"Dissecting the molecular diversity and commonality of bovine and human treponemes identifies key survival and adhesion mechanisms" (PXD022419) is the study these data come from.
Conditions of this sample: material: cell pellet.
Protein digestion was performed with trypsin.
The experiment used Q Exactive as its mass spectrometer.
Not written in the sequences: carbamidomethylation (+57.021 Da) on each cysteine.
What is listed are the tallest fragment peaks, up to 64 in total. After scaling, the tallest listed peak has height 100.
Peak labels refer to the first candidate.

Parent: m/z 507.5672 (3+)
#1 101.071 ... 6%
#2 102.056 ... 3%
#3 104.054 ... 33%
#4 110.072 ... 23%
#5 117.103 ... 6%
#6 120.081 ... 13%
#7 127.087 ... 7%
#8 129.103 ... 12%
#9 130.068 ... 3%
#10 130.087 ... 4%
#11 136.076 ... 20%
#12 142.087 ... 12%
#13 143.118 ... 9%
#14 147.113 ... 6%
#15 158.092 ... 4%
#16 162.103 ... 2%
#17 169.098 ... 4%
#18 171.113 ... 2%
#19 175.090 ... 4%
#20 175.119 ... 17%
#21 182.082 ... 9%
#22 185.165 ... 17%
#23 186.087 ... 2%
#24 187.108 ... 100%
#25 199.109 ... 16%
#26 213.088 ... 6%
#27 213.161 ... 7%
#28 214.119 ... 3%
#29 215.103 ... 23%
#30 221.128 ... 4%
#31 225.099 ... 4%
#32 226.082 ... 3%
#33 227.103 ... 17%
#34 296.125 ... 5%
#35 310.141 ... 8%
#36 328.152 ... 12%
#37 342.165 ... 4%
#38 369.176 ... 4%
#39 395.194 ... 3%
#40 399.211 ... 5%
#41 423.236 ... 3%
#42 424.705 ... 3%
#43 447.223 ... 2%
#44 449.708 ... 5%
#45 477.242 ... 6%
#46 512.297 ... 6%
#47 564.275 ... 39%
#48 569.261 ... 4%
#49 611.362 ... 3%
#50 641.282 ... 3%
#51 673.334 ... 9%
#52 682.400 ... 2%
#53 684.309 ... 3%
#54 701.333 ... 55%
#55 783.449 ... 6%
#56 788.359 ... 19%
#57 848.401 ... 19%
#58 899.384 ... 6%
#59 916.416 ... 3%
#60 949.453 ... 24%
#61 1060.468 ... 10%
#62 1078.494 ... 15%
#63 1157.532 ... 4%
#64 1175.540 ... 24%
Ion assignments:
y1 +R	175.119
y4 +SNT	477.242
y5 +S	564.275
y6 +H	701.333
y7 +F	848.401
y7++	424.705
y8 +T	949.453
y9 +E	1078.494
y10 +P	1175.540
b2 +DV	215.103
y1-NH3	158.092
y6-NH3	684.309
y6-H2O++	342.165
y10-H2O	1157.532
a2	187.108
internal-PE-CO	199.109
internal-HS	225.099
internal-PE	227.103
internal-PET-H2O	310.141
internal-PET	328.152
immonium E	102.056
immonium M	104.054
immonium H	110.072
immonium F	120.081
Possible sequences:
#1 DVMPETFHSSNTR	very strong
Modifications: none
Theoretical neutral mass: 1519.6725 Da
Error: +4.7 ppm
Matched intensity: 66%
Bonds covered: 9 of 12
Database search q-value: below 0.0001
Order not fixed by the main ion series: D1-V2, S10-T12
Probably mixed in: MAQNAGYTAVISHR, 3+, precursor 506.92. Ions: y3 399.211, y4 512.297, y5 611.362, y6 682.400, y7 783.449